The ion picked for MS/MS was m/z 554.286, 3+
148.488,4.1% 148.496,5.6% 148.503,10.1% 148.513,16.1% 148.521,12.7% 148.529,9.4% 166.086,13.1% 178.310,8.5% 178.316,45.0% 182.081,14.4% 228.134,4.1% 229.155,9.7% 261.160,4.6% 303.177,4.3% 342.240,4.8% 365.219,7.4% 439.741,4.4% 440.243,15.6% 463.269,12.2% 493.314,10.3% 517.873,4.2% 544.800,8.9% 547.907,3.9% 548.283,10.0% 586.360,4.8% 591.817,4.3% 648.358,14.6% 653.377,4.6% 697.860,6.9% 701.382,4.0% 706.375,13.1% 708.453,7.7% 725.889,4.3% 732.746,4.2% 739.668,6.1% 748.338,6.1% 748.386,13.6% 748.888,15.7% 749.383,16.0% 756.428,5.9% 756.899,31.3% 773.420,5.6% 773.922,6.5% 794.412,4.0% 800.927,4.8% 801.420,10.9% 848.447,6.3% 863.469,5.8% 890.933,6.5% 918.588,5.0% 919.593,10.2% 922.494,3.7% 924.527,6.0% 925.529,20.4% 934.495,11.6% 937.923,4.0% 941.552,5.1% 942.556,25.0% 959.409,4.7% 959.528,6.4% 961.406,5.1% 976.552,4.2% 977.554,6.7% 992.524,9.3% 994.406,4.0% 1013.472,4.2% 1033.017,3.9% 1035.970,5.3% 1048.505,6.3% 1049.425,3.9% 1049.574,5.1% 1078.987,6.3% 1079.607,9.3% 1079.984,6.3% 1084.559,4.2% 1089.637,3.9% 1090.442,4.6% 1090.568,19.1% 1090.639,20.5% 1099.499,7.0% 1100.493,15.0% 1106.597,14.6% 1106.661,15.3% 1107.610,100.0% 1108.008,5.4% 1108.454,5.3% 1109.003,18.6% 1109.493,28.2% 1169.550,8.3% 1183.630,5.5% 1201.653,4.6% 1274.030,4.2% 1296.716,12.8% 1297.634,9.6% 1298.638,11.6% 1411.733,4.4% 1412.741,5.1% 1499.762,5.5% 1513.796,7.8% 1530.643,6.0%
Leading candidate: FLSKHMPPEVLDTF [firm, 99%]
PTMs: none | Molecular formula: C78H117N17O21S | Share of listed intensity explained: 21% | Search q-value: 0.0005 | Protein match: Protocadherin-12 (PCDH12, Q9NPG4) | Protein positions: 282-295 | Protein's organism: Homo sapiens | Precursor neutral mass: 1659.836 Da | Order not shown by the fragments: M6-E9
Assigned peaks:
166.086 y1
261.160 b2
365.219 c3
493.314 c4
548.283 p-H2O^3
697.860 b12^2
706.375 c12^2
748.386 b13^2
748.888 b13^2 M+1
749.383 z13^2
756.899 c13^2
1048.505 y9
1084.559 c9
1169.550 z10
1183.630 c10
1296.716 c11
1297.634 z11
1298.638 z11+H
1411.733 c12
1412.741 c12 M+1

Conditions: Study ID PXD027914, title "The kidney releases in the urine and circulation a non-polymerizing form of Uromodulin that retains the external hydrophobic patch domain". The sample was obtained from Homo sapiens. Experimental condition: method: Orbitrap Fusion Lumos, chymotrypsin digest, EThcD. Proteolysis: chymotrypsin. Method used for fragmentation: EThcD.